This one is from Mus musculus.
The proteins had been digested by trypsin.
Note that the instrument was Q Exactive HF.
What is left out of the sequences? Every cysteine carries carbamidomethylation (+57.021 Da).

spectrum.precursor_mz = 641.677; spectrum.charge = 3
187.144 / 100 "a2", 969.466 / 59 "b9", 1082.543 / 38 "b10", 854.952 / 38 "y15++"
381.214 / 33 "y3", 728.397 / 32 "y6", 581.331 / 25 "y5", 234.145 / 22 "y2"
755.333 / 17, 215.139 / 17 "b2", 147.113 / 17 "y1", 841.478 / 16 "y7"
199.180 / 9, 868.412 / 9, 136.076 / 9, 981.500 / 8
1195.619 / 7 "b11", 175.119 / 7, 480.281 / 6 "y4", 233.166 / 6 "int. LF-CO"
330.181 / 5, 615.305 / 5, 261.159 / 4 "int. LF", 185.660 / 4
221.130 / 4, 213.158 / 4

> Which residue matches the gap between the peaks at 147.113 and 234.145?
gap=87.032; residue=serine (S); residue mass=87.032

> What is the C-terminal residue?
That is lysine (K).

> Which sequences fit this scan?
TLGVRPDDDLLFTVFSK, 99%

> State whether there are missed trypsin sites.
None were missed.